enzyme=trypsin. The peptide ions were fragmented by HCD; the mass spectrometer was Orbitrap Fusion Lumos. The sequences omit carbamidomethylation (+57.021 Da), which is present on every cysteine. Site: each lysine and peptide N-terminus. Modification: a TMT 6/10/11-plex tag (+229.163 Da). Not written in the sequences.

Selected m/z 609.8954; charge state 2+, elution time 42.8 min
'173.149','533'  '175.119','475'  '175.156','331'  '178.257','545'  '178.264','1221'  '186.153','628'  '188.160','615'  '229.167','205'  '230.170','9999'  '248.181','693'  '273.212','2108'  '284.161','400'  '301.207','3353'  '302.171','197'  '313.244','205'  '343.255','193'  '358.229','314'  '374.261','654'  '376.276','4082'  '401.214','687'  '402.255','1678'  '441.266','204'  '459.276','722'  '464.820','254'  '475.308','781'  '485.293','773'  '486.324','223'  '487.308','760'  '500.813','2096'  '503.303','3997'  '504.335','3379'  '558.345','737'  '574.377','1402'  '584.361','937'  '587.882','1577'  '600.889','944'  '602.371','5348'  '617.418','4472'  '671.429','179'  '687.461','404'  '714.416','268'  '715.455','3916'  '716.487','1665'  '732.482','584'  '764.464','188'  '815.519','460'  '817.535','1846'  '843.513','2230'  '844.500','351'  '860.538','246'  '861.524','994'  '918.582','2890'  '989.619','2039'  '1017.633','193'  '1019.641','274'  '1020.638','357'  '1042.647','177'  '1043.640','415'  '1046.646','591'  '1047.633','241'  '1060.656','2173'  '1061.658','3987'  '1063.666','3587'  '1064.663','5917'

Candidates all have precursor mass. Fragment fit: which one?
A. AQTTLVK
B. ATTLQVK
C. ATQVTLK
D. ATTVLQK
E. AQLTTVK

Option D, ATTVLQK. b and y ions matched to peaks: 4 for A, 8 for B, 6 for C, 12 for D and 4 for E.

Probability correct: 0.99
Ion assignments: 230.17 -> cleaved tag, 273.21 -> a1, 284.16 -> int TTV-18, 301.21 -> b1, 302.17 -> int TTV, 374.26 -> a2, 376.28 -> y1, 402.26 -> b2, 475.31 -> a3, 485.29 -> b3-18, 486.32 -> y2-18, 487.31 -> y2-17, 503.30 -> b3, 504.34 -> y2, 574.38 -> a4, 584.36 -> b4-18, 600.89 -> p-18^2, 602.37 -> b4, 617.42 -> y3, 687.46 -> a5, 715.46 -> b5, 716.49 -> y4, 815.52 -> a6, 817.54 -> y5, 843.51 -> b6, 918.58 -> y6